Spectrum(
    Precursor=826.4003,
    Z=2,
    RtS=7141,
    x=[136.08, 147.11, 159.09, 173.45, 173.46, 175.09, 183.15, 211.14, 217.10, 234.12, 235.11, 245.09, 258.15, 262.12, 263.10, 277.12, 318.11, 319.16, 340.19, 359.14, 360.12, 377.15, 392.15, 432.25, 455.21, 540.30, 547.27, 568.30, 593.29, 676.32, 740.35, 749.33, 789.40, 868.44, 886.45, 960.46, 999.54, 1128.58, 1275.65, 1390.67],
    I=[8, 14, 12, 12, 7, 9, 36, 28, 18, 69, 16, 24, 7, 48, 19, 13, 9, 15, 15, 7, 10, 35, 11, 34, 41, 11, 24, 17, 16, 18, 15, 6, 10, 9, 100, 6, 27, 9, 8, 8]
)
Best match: NFDFELPLEDLGDK (70%); alternatively NFDFELPIEDLGDK (30%)
The sequence fits with Ile and with Leu.
Assigned peaks under the best match: 147.11: y1; 183.15: internal LP-CO; 211.14: internal LP; 234.12: a2; 235.11: internal FD-CO; 245.09: b2-NH3; 262.12: b2; 263.10: internal FD; 277.12: internal FE; 319.16: y3; 340.19: internal ELP; 359.14: b3-H2O; 360.12: b3-NH3; 377.15: b3; 392.15: internal DFE; 432.25: y4; 455.21: internal PLED; 547.27: y5; 568.30: internal PLEDL; 676.32: y6; 789.40: y7; 868.44: y8-H2O; 886.45: y8; 999.54: y9; 1128.58: y10; 1275.65: y11

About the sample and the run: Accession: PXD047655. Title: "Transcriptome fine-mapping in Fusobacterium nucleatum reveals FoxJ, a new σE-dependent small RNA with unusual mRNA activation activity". Sample from Fusobacterium nucleatum subsp. nucleatum ATCC 23726. Conditions of this sample: strain: ATCC 23726; material: cells; genome: NZ_CP028109.1. enzyme=trypsin. Fragmentation: HCD; instrument: Orbitrap Fusion.